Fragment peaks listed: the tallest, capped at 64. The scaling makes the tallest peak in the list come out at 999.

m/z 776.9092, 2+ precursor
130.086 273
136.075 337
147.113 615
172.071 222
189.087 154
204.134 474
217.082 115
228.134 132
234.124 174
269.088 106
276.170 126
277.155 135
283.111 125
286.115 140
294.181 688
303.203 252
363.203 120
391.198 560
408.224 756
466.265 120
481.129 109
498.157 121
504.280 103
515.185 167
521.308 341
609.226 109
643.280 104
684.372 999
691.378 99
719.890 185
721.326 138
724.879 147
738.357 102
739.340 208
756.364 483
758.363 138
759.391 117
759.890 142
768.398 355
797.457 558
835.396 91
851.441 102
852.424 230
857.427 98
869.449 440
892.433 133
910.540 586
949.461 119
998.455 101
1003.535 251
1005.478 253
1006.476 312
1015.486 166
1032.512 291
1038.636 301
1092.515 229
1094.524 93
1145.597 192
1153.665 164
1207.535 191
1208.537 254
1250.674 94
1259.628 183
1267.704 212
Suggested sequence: NGNNDKLIYLNFK
Est. probability: 0.99
Modifications: none
Elemental formula: C70H109N19O21
Calculated mass: 1551.8045 Da
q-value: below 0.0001
Source protein: Regulator of chromosome condensation, RCC1 (Fjoh_1189, A5FKP6)
Residues: 1058-1070
Protein's organism: Flavobacterium johnsoniae
Neutral mass: 1551.804 Da
What each peak is:
* 130.086 = y(1)-NH3
* 136.075 = Imm-Y
* 147.113 = y(1)
* 172.071 = b(2)
* 228.134 = int(LN)
* 269.088 = b(3)-NH3
* 276.170 = y(2)-H2O
* 277.155 = y(2)-NH3
* 286.115 = b(3)
* 294.181 = y(2)
* 391.198 = y(3)-NH3
* 408.224 = y(3)
* 498.157 = b(5)-NH3
* 504.280 = y(4)-NH3
* 515.185 = b(5)
* 521.308 = y(4)
* 643.280 = b(6)
* 684.372 = y(5)
* 691.378 = y(11)(2+)
* 719.890 = y(12)(2+)
* 738.357 = b(7)-H2O
* 739.340 = b(7)-NH3
* 756.364 = b(7)
* 768.398 = precursor-NH3(2+)
* 797.457 = y(6)
* 851.441 = b(8)-H2O
* 852.424 = b(8)-NH3
* 869.449 = b(8)
* 910.540 = y(7)
* 1015.486 = b(9)-NH3
* 1032.512 = b(9)
* 1038.636 = y(8)
* 1145.597 = b(10)
* 1153.665 = y(9)
* 1250.674 = y(10)-NH3
* 1259.628 = b(11)
* 1267.704 = y(10)

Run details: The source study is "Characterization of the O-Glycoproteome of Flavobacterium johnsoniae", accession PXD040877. The sample is from Flavobacterium johnsoniae UW101. The proteins had been digested by trypsin. Measurements were performed with Orbitrap Fusion Lumos as the instrument.